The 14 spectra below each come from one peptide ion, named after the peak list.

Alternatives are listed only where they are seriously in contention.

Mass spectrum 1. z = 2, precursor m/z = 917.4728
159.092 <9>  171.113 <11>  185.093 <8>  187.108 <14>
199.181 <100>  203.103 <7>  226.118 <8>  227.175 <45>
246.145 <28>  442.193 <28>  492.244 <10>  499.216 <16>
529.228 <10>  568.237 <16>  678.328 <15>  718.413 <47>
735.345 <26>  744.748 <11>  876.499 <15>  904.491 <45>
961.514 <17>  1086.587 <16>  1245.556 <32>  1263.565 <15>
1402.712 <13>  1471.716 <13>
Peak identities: y3 +IGG at 246.15, b2 +LI at 227.18, b6 at 718.41, b7 +W at 904.49, b8 +G at 961.51, b14-H2O at 1471.72, a2 at 199.18, a7 at 876.50, internal-IG at 171.11, internal-PS at 185.09, internal-SV at 187.11, internal-PSGAE at 442.19, internal-TDKF at 492.24, internal-PSGAES at 529.23, immonium W at 159.09
Proposed peptide: LITDKFWGPSGAESVIGG
Match confidence: 90%
Chemical formula: C84H128N20O26 | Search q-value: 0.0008 | Neutral mass: 1832.931 Da | Residues whose order the peaks leave open: T3-F6, P9-V15, I16-G18

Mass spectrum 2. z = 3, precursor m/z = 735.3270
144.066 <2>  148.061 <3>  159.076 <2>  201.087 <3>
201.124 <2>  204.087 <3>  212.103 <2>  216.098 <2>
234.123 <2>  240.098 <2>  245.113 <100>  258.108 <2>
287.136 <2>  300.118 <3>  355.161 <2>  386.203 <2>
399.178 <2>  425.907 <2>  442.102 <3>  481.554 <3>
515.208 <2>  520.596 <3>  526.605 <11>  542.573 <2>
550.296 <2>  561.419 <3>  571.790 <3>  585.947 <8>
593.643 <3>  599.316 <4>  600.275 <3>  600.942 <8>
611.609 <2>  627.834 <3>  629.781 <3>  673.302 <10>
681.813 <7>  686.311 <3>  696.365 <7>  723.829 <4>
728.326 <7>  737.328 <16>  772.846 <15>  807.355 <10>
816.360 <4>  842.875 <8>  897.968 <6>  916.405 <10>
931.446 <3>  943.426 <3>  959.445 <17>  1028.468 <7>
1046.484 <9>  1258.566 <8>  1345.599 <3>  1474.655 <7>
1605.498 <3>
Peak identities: y1 +E at 148.06, y2 +P at 245.11, b3 +NFH at 399.18, b7 at 959.45, b8 +S at 1046.48, b10 +PD at 1258.57, b10++ at 629.78, b11 +S at 1345.60, b11++ at 673.30, b12++ +Q at 737.33, b13++ +A at 772.85, b14++ +S at 816.36, b16++ +AE at 916.41, y3-H2O at 355.16, b8-H2O at 1028.47, b12-H2O++ at 728.33, b14-H2O++ at 807.36, b15-H2O++ at 842.88, a2 at 234.12, internal-AS at 159.08, internal-AE at 201.09, internal-SQ at 216.10, internal-EQ-H2O at 240.10, internal-EQ at 258.11, internal-SQA at 287.14, internal-SPD at 300.12
Proposed peptide: NFHQRFESPDSQASAEQPE
Match confidence: 99%
Chemical formula: C93H134N28O35 | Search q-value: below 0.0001 | Neutral mass: 2202.959 Da | Residues whose order the peaks leave open: N1-H3, Q4-E7, P9-D10, A15-E16

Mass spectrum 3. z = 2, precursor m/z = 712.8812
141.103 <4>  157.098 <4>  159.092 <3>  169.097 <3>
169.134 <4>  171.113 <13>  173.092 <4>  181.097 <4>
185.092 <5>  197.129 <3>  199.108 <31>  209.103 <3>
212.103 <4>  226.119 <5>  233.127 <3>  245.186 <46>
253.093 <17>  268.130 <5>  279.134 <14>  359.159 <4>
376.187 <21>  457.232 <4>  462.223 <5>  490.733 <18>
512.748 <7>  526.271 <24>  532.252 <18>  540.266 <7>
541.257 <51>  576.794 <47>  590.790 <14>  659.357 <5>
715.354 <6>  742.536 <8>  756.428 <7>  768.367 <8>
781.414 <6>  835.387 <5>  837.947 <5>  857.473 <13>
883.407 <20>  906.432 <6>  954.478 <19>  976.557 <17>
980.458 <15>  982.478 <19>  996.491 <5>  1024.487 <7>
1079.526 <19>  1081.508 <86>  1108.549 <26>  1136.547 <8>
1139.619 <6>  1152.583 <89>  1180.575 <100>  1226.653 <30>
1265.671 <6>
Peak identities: y2 +IL at 245.19, y9 at 976.56, y10 +Y at 1139.62, y11 +S at 1226.65, b2 +TP at 199.11, b6 at 768.37, b9 +GAQ at 1024.49, b9++ at 512.75, b10 +G at 1081.51, b10++ at 541.26, b11 +V at 1180.58, b11++ at 590.79, b2-H2O at 181.10, b3-H2O at 268.13, b10-H2O++ at 532.25, a2 at 171.11, a9 at 996.49, a11 at 1152.58, internal-GV at 157.10, internal-PS at 185.09
Proposed peptide: TPSYYRGAQGVIL
Match confidence: 99%
Chemical formula: C65H101N17O19 | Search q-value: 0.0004 | Neutral mass: 1423.748 Da | Residues whose order the peaks leave open: T1-P2, Y5-R6, G7-Q9

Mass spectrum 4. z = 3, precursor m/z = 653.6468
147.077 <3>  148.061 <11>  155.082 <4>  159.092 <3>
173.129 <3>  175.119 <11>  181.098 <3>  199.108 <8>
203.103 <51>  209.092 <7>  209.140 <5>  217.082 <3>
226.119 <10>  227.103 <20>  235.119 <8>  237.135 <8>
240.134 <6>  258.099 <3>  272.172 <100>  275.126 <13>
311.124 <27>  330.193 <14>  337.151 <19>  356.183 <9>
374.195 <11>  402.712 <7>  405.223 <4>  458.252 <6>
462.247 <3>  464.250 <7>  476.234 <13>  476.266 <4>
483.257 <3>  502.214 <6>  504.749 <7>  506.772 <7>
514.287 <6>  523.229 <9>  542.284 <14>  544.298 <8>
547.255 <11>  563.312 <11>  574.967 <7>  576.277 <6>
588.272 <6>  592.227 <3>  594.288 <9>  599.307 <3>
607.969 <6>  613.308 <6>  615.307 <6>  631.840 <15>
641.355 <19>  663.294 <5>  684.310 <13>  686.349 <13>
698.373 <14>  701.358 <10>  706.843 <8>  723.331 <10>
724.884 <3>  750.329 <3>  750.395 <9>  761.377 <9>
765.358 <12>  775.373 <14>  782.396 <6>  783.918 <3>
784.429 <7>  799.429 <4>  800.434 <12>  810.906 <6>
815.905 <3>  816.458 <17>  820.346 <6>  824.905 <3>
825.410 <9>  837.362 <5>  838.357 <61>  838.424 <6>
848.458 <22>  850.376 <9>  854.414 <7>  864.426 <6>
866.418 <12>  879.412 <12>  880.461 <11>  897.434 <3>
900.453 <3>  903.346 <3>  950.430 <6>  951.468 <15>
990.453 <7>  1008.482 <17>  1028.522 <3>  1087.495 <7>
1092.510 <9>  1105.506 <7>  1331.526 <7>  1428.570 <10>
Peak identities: y1 +E at 148.06, y2 +Y at 311.12, y4 +HV at 547.26, y5 +H at 684.31, y7 +AV at 854.41, y8 +P at 951.47, y9++ +G at 504.75, b2 +[Gln->pyro-Glu]-QP at 209.09, b3 +Q at 337.15, b5 +KE at 594.29, b6 +E at 723.33, b7 +D at 838.36, b10 +LGP at 1105.51, b13++ +AVH at 706.84, b14++ +H at 775.37, b15++ +V at 824.91, b5-H2O at 576.28, b7-H2O at 820.35, b9-H2O at 990.45, b15-H2O++ at 815.91, b16-H2O++ at 897.43, a2 at 181.10, internal-GPA at 226.12, internal-VHH at 374.20, internal-PAVH at 405.22, internal-PQKE at 483.26, internal-KEED at 502.21, internal-PAVHH at 542.28, internal-PAVHHV at 641.36
Proposed peptide: [Gln->pyro-Glu]-QPQKEEDLGPAVHHVYE
Match confidence: 99%
Chemical formula: C87H127N23O29 | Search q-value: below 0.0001 | Neutral mass: 1957.919 Da | Residues whose order the peaks leave open: Q1-P2, K4-E5, A11-V12

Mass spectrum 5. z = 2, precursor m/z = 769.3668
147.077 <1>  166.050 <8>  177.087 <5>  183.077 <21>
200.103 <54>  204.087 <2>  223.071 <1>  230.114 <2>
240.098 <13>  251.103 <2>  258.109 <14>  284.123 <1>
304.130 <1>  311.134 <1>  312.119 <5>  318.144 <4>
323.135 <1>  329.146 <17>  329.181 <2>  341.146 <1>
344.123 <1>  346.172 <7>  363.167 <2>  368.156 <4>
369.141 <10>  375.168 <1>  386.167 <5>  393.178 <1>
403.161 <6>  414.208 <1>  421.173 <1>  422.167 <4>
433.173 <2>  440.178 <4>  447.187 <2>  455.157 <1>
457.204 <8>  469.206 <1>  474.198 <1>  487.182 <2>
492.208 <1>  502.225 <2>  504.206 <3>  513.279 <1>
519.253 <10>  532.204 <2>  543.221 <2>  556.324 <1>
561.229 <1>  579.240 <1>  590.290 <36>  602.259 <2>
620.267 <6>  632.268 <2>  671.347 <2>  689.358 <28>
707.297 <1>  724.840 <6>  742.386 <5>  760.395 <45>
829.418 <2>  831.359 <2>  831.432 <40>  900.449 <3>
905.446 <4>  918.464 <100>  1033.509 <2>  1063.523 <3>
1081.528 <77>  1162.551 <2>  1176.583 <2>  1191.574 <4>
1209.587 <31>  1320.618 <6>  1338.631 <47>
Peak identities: y2 +SA at 177.09, y5 +RGE at 519.25, y6 +A at 590.29, y7 +V at 689.36, y8 +A at 760.40, y9 +A at 831.43, y10 +S at 918.46, y11 +Y at 1081.53, y12 +Q at 1209.59, y13 +E at 1338.63, b2 +AQ at 200.10, b3 +E at 329.15, b4 +Q at 457.20, b5 +Y at 620.27, b6 +S at 707.30, b14++ at 724.84, y5-NH3 at 502.23, y7-H2O at 671.35, y8-H2O at 742.39, y10-H2O at 900.45, y11-H2O at 1063.52, y12-H2O at 1191.57, y13-H2O at 1320.62, b2-NH3 at 183.08, b3-H2O at 311.13, b3-NH3 at 312.12, b4-NH3 at 440.18, b5-H2O at 602.26, b8-H2O at 831.36, internal-SAA at 230.11, internal-QE-H2O at 240.10, internal-YS at 251.10, internal-QE at 258.11, internal-SAAV at 329.18, internal-QEQ-H2O at 368.16, internal-QEQ at 386.17, internal-YSAA at 393.18, internal-EQY-H2O at 403.16, internal-ARGE at 414.21, internal-EQY at 421.17
Proposed peptide: AQEQYSAAVARGESA
Match confidence: 99%
Chemical formula: C63H100N20O25 | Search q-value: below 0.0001 | Neutral mass: 1536.719 Da | Residues whose order the peaks leave open: A1-Q2, R11-E13

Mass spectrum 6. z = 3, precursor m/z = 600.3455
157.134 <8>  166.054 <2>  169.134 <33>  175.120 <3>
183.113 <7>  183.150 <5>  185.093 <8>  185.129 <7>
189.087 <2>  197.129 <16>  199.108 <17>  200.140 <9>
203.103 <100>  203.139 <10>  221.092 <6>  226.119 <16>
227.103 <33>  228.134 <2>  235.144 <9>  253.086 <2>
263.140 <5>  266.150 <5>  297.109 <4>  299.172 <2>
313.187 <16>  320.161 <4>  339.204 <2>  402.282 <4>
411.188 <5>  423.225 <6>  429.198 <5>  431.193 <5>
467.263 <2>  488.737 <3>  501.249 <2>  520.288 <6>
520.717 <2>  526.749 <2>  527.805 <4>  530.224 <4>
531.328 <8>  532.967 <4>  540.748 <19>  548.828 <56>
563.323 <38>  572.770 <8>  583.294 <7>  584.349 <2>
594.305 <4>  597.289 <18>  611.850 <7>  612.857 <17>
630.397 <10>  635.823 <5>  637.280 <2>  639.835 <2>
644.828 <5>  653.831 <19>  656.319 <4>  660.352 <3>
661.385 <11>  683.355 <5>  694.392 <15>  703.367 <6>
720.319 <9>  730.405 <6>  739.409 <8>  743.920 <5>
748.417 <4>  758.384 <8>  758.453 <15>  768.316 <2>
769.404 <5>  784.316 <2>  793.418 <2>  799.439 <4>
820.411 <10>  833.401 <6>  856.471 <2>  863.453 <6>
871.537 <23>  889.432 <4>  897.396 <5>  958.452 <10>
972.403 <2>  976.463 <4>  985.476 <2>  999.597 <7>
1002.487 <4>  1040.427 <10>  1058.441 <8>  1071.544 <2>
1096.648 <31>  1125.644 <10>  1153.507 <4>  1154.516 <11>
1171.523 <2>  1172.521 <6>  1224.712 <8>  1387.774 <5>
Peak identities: y1 +R at 175.12, y3 +KV at 402.28, y4 +E at 531.33, y5 +V at 630.40, y6 +Q at 758.45, y7 +L at 871.54, y8 +Q at 999.60, y9 +P at 1096.65, y9++ at 548.83, y10++ +A at 584.35, y11 +G at 1224.71, y11++ at 612.86, y12 +Y at 1387.77, y12++ at 694.39, y13++ +V at 743.92, b2 +LA at 185.13, b3 +Q at 313.19, y14-NH3++ at 799.44, a2 at 157.13, internal-GAP at 226.12, internal-AQV at 299.17, internal-VYG at 320.16, internal-PQL at 339.20, internal-PQLQ at 467.26
Proposed peptide: LAQVYGAPQLQVEKVR
Match confidence: 99%
Chemical formula: C81H135N23O23 | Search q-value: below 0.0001 | Neutral mass: 1798.015 Da | Residues whose order the peaks leave open: L1-A2, K14-V15

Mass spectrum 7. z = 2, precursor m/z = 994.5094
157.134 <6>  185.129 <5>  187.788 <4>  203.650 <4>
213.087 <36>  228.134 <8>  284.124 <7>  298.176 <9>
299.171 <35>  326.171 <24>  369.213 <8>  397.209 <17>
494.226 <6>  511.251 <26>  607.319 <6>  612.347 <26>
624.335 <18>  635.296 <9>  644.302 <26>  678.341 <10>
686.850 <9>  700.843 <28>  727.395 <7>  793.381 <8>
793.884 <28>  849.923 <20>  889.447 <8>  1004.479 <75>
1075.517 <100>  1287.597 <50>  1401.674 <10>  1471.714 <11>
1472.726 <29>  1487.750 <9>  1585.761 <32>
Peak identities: b2 +IN at 228.13, b5 +RLD at 612.35, b7 +NY at 889.45, b8 +D at 1004.48, b9 +A at 1075.52, b11 +PD at 1287.60, b11++ at 644.30, b12++ +I at 700.84, b13 +A at 1471.71, b14 +N at 1585.76, b14++ at 793.38, b15++ +I at 849.92, b11-H2O++ at 635.30, internal-IA-CO at 157.13, internal-IA at 185.13, internal-PD at 213.09, internal-DAP at 284.12, internal-IAN at 299.17, internal-PDI at 326.17, internal-APDI at 397.21, internal-PDIAN at 511.25, internal-PDIANI at 624.34
Proposed peptide: INRLDNYDAPDIANIAIS
Match confidence: 99%
Chemical formula: C86H138N24O30 | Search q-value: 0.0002 | Neutral mass: 1987.004 Da | Residues whose order the peaks leave open: I1-N2, R3-D5, N6-Y7, P10-D11, A16-S18

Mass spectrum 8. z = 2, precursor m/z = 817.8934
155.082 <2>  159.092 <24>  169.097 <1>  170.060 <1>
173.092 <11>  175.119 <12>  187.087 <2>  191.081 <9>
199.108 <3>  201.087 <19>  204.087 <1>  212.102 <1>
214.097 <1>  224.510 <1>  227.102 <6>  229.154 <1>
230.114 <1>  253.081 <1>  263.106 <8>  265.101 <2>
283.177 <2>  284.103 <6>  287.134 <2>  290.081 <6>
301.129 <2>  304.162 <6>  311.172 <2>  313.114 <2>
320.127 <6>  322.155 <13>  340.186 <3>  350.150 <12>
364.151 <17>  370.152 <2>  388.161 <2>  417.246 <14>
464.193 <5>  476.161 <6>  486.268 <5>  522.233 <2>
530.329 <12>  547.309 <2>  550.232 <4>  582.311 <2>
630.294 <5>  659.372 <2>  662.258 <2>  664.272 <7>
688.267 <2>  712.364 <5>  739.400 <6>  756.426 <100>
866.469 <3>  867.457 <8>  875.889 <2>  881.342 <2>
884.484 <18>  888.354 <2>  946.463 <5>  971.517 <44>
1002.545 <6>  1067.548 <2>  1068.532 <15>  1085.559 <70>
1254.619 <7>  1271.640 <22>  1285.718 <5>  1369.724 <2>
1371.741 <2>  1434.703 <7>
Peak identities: y1 +R at 175.12, y2 +E at 304.16, y3 +L at 417.25, y4 +I at 530.33, y5 +E at 659.37, y6 +P at 756.43, y7 +Q at 884.48, y8 +S at 971.52, y9 +N at 1085.56, y10 +W at 1271.64, y11 +Y at 1434.70, b2 +AE at 201.09, b3 +Y at 364.15, b4 +W at 550.23, b5 +N at 664.27, y2-NH3 at 287.13, y6-NH3 at 739.40, y7-H2O at 866.47, y7-NH3 at 867.46, y9-H2O at 1067.55, y9-NH3 at 1068.53, y10-NH3 at 1254.62, a2 at 173.09, a4 at 522.23, internal-PE-CO at 199.11, internal-PE at 227.10, internal-WN at 301.13, internal-YW-CO at 322.16, internal-PEI at 340.19, internal-YW at 350.15, internal-WNS-H2O at 370.15, internal-WNS at 388.16, internal-YWN at 464.19, internal-PEILE at 582.31, immonium W at 159.09
Proposed peptide: AEYWNSQPEILER
Match confidence: 99%
Chemical formula: C73H107N19O24 | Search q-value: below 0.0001 | Neutral mass: 1633.772 Da | Residues whose order the peaks leave open: A1-E2

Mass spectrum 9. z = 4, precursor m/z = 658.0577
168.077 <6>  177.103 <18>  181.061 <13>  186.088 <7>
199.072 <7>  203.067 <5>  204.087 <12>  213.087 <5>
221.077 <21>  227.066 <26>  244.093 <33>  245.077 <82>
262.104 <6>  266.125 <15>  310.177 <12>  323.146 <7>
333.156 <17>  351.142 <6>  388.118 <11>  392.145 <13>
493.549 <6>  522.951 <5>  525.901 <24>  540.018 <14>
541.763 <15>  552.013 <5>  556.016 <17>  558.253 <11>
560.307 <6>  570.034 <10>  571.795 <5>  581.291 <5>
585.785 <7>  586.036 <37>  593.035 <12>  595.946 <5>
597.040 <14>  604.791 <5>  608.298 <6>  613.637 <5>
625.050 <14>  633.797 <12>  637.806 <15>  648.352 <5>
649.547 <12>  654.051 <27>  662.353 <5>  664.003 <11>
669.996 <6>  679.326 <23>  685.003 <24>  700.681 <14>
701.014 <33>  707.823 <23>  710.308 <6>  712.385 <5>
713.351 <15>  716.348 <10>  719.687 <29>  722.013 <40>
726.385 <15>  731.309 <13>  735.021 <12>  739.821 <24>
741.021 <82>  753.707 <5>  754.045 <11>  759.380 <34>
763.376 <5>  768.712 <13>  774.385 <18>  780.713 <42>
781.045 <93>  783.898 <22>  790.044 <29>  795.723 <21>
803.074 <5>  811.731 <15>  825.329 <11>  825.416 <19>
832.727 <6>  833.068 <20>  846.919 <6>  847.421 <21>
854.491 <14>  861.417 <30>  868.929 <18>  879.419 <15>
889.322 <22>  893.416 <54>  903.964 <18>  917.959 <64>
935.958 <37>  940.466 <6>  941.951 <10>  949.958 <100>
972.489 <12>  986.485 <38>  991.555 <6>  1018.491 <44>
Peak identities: y2 +QD at 262.10, y6 at 731.31, b3 +[Gln->pyro-Glu]-QEM[Oxidation] at 388.12, b7 at 889.32, b11++ at 739.82, b11+++ at 493.55, b12+++ +P at 525.90, b13+++ +P at 558.25, b14++ +I at 893.42, b14+++ at 595.95, b15++ +I at 949.96, b16++ +H at 1018.49, b16+++ at 679.33, b17+++ +Q at 722.01, b18+++ +G at 741.02, b19+++ +F at 790.04, b20+++ +Q at 832.73, y2-H2O at 244.09, y2-NH3 at 245.08, y3-NH3 at 392.15, y13-H2O++ at 783.90, b7-CH4SO at 825.33, a2 at 213.09, internal-HQG at 323.15, internal-QGF at 333.16
Proposed peptide: [Gln->pyro-Glu]-QEM[Oxidation]EKEDRRYNPPIIHQGFQD
Match confidence: 99%
Chemical formula: C113H169N33O38S | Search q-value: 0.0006 | Neutral mass: 2628.202 Da | Residues whose order the peaks leave open: Q1-M3, E4-D7, R8-N11

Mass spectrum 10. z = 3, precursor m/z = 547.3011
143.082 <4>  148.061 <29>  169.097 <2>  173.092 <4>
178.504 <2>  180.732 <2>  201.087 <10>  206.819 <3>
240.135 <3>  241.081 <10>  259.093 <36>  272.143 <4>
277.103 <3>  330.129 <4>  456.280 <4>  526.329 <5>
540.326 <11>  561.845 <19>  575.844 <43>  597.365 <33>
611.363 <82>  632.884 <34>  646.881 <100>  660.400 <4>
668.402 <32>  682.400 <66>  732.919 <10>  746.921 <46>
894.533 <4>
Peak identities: y1 +E at 148.06, y2 +E at 277.10, b9++ at 456.28, b11++ +PA at 540.33, b12++ +A at 575.84, b13++ +A at 611.36, b14++ +A at 646.88, b15++ +A at 682.40, b16++ +E at 746.92, y2-H2O at 259.09, y3-H2O at 330.13, b3-NH3 at 240.14, b9-NH3 at 894.53, internal-AA at 143.08, internal-PA at 169.10, internal-AT at 173.09, internal-AE at 201.09
Proposed peptide: GAKRRAVATPAAAAAEE
Match confidence: 90%
Chemical formula: C68H118N24O23 | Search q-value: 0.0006 | Neutral mass: 1638.881 Da | Residues whose order the peaks leave open: G1-T9, P10-A11

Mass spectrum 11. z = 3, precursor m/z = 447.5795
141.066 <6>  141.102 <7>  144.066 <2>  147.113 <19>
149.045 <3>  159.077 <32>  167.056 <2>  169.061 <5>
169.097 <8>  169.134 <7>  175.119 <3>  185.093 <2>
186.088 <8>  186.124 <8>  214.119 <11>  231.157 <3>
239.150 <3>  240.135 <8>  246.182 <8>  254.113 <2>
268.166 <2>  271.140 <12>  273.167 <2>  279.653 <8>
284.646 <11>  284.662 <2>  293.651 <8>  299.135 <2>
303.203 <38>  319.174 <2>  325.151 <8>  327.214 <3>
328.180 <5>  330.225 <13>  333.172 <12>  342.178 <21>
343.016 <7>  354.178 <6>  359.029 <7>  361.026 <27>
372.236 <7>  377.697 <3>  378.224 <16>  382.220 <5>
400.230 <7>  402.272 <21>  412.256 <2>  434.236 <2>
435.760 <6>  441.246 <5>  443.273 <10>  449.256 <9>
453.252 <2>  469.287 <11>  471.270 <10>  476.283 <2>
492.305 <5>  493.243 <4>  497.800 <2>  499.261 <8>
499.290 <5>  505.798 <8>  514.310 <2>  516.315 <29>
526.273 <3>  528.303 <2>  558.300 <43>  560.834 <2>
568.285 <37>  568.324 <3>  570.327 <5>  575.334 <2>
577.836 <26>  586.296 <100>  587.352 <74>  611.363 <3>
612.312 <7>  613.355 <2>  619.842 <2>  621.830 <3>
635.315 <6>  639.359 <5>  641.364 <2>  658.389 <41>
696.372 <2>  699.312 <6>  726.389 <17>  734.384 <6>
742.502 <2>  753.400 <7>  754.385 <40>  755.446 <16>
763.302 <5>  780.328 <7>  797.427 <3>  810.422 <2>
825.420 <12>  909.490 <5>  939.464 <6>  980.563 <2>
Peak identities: y1 +K at 147.11, y2 +V at 246.18, y3 +G at 303.20, y4 +V at 402.27, y5 +N at 516.32, y6 +A at 587.35, y7 +A at 658.39, y8 +P at 755.45, y8++ at 378.22, y11++ +RGS at 528.30, y12++ +V at 577.84, y13++ +A at 613.36, b5 at 499.26, b6 +S at 586.30, b6++ at 293.65, b7++ +P at 342.18, b8 +A at 754.39, b8++ at 377.70, b9 +A at 825.42, b10 +N at 939.46, y5-NH3 at 499.29, y6-NH3 at 570.33, y7-NH3 at 641.36, y10-H2O++ at 441.25, b2-H2O at 169.06, b6-H2O at 568.29, b6-H2O++ at 284.65, b7-H2O++ at 333.17, a2 at 159.08, a5 at 471.27, a6 at 558.30, a8 at 726.39, a9 at 797.43, internal-PA-CO at 141.10, internal-PA at 169.10, internal-SP at 185.09, internal-AN at 186.09, internal-NV-CO at 186.12, internal-NV at 214.12, internal-PAA at 240.14, internal-NVG at 271.14, internal-AVR at 327.21, internal-PAAN at 354.18, internal-VRGS at 400.23
Proposed peptide: DAVRGSPAANVGVK
Match confidence: 99%
Chemical formula: C56H97N19O19 | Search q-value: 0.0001 | Neutral mass: 1339.717 Da | Residues whose order the peaks leave open: R4-G5

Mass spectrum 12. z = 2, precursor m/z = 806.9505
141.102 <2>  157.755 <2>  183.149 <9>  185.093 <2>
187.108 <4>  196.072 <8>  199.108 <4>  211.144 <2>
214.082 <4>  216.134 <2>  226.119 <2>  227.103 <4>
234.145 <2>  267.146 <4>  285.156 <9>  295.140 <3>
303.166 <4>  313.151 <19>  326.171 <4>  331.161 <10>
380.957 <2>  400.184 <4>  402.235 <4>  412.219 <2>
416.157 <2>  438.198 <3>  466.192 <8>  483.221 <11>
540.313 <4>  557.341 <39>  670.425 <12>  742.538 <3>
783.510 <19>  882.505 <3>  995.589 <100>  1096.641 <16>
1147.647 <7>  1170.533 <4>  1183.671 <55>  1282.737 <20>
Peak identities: y5 at 557.34, y6 +I at 670.43, y7 +I at 783.51, y9 +PD at 995.59, y10 +T at 1096.64, y11 +S at 1183.67, y12 +V at 1282.74, b4 at 331.16, y5-NH3 at 540.31, b3-H2O at 214.08, b4-H2O at 313.15, b5-H2O at 412.22, a4 at 303.17, internal-IP-CO at 183.15, internal-SV at 187.11, internal-TP at 199.11, internal-IP at 211.14, internal-PDI at 326.17
Proposed peptide: GSSVVSTPDIIPATRL
Match confidence: 90%
Chemical formula: C70H121N19O24 | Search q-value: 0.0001 | Neutral mass: 1611.886 Da | Residues whose order the peaks leave open: G1-V4, P8-D9, P12-L16

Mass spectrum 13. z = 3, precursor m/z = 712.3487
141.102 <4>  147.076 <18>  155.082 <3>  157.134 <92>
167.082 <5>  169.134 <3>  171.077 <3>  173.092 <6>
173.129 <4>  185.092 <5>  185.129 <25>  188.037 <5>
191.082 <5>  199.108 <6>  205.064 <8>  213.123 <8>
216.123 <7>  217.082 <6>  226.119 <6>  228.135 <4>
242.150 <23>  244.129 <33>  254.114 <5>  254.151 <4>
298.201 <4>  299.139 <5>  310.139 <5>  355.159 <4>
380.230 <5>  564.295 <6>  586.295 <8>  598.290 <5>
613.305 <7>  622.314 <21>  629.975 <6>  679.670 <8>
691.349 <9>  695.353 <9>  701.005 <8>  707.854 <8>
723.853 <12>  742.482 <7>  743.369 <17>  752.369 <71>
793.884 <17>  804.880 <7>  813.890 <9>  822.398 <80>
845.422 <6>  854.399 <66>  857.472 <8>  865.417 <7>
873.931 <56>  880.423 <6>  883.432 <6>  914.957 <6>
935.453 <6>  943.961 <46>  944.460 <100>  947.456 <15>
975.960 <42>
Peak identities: y1 +Q at 147.08, y2 +P at 244.13, y13++ at 707.85, y14++ +A at 743.37, y16++ +GF at 845.42, y17++ +G at 873.93, y18++ +M[Oxidation] at 947.46, y19++ +G at 975.96, b2 +AI at 185.13, b3 +G at 242.15, y2-H2O at 226.12, y17-NH3++ at 865.42, y19-CH4SO++ at 943.96, b7-CH4SO at 586.30, b18-NH3++ at 880.42, a2 at 157.13, y19-CH4SO++ isotope at 944.46
Proposed peptide: AIGM[Oxidation]GGFAAARALSTRNDDPQ
Match confidence: 90%
Chemical formula: C88H143N29O31S | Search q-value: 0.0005 | Neutral mass: 2134.024 Da | Residues whose order the peaks leave open: A1-I2, G6-F7, A9-D19

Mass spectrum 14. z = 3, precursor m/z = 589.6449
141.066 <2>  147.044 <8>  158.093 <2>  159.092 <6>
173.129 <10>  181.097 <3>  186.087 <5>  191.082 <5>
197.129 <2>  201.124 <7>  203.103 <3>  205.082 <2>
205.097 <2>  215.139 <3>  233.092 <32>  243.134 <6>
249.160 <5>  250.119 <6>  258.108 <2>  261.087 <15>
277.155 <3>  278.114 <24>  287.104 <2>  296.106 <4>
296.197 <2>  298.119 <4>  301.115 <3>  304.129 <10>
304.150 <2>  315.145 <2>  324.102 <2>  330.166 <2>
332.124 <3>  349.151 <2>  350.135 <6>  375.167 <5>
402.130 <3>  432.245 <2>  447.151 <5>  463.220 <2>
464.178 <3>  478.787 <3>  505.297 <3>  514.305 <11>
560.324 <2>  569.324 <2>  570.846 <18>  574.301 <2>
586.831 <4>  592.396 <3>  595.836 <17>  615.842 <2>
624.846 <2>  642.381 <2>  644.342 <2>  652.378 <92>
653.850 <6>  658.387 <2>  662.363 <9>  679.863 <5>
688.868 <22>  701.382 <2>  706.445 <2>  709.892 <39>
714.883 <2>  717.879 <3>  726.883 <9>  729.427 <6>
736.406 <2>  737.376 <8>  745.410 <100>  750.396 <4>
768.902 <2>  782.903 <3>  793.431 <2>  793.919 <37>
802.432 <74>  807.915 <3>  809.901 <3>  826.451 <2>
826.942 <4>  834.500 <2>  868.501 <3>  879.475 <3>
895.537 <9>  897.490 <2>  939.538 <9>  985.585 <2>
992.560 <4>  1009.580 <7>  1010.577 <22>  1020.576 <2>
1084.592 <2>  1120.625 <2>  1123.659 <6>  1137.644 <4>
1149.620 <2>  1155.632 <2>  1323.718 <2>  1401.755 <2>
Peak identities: y6 at 658.39, y7 +A at 729.43, y9++ +AR at 478.79, y10++ +A at 514.31, y11++ +L at 570.85, y12++ +Y at 652.38, y13++ +D at 709.89, y14++ +A at 745.41, y15++ +N at 802.43, b2 +YN at 278.11, b3 +A at 349.15, b4 +D at 464.18, y2-H2O at 243.13, y8-NH3 at 868.50, y9-NH3 at 939.54, y10-NH3 at 1010.58, y10-H2O++ at 505.30, y11-NH3 at 1123.66, y13-NH3 at 1401.76, y13-NH3++ at 701.38, y14-H2O++ at 736.41, y15-H2O++ at 793.43, y15-NH3++ at 793.92, b2-NH3 at 261.09, b3-NH3 at 332.12, b4-NH3 at 447.15, b15-NH3++ at 809.90, a2 at 250.12, internal-NA-CO at 158.09, internal-NA at 186.09, internal-YL-CO at 249.16, internal-AGE at 258.11, internal-YL at 277.16, internal-NAD at 301.12, internal-ADY at 350.14, internal-ADYL at 463.22
Proposed peptide: YNADYLAARARLAGEL
Match confidence: 99%
Chemical formula: C78H123N23O24 | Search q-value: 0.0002 | Neutral mass: 1765.913 Da | Residues whose order the peaks leave open: A8-R9, R11-L16

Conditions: No protease was added before measurement. Spectra were acquired on Q Exactive.